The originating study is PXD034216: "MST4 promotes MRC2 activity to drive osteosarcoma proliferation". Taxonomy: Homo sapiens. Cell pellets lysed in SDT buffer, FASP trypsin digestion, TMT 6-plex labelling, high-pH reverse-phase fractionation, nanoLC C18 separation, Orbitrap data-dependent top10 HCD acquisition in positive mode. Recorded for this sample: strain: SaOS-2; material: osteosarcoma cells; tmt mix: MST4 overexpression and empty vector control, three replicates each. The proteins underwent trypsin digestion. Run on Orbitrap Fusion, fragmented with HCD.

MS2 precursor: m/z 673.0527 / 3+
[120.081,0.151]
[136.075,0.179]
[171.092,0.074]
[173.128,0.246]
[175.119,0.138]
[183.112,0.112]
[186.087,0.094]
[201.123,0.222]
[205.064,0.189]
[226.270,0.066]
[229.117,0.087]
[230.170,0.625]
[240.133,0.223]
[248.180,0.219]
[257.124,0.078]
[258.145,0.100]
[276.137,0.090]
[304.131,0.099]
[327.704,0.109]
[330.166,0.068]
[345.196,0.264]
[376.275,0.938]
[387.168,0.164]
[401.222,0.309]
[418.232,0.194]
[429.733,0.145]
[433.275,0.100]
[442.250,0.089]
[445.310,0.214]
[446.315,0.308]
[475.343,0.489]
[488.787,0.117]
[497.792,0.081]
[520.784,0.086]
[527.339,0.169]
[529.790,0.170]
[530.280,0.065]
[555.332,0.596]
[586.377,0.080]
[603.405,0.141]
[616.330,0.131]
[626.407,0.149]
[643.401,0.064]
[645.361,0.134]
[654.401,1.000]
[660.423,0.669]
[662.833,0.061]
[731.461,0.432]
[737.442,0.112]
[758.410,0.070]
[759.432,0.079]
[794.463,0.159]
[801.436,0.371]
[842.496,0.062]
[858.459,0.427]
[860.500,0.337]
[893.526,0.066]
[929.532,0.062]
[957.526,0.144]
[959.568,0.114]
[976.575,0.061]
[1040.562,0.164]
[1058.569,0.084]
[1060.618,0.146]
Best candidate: (+229.16)-DPIVM(+15.99)GVTVEAGQVK(+229.16) - 99%
Elemental formula: C83[13C]8H155N19[15N]2O27S
Precursor mass error: +1.6 ppm
Bonds covered: 14 of 14
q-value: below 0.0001
Neutral mass: 2016.136 Da
Residues whose order the peaks leave open: none
What each peak is:
[120.081,0.151] "n/a"
[136.075,0.179] "n/a"
[171.092,0.074] "n/a"
[173.128,0.246] "int. VT-CO"
[175.119,0.138] "n/a"
[183.112,0.112] "int. VT-H2O"
[186.087,0.094] "int. GQ"
[201.123,0.222] "int. VT"
[205.064,0.189] "int. M(+15.99)G"
[226.270,0.066] "n/a"
[229.117,0.087] "int. VE"
[230.170,0.625] "whole tag"
[240.133,0.223] "int. GVT-H2O"
[248.180,0.219] "n/a"
[257.124,0.078] "int. AGQ"
[258.145,0.100] "int. GVT"
[276.137,0.090] "n/a"
[304.131,0.099] "int. VM(+15.99)G"
[327.704,0.109] "n/a"
[330.166,0.068] "int. TVE"
[345.196,0.264] "b1+"
[376.275,0.938] "y1+"
[387.168,0.164] "n/a"
[401.222,0.309] "n/a"
[418.232,0.194] "n/a"
[429.733,0.145] "n/a"
[433.275,0.100] "n/a"
[442.250,0.089] "b2+"
[445.310,0.214] "n/a"
[446.315,0.308] "n/a"
[475.343,0.489] "y2+"
[488.787,0.117] "n/a"
[497.792,0.081] "n/a"
[520.784,0.086] "n/a"
[527.339,0.169] "a3+"
[529.790,0.170] "n/a"
[530.280,0.065] "n/a"
[555.332,0.596] "b3+"
[586.377,0.080] "y3-NH3+"
[603.405,0.141] "y3+"
[616.330,0.131] "n/a"
[626.407,0.149] "a4+"
[643.401,0.064] "y4-NH3+"
[645.361,0.134] "n/a"
[654.401,1.000] "b4+"
[660.423,0.669] "y4+"
[662.833,0.061] "n/a"
[731.461,0.432] "y5+"
[737.442,0.112] "b5-CH4SO+"
[758.410,0.070] "n/a"
[759.432,0.079] "n/a"
[794.463,0.159] "b6-CH4SO+"
[801.436,0.371] "b5+"
[842.496,0.062] "y6-H2O+"
[858.459,0.427] "b6+"
[860.500,0.337] "y6+"
[893.526,0.066] "b7-CH4SO+"
[929.532,0.062] "a7+"
[957.526,0.144] "b7+"
[959.568,0.114] "y7+"
[976.575,0.061] "n/a"
[1040.562,0.164] "b8-H2O+"
[1058.569,0.084] "b8+"
[1060.618,0.146] "y8+"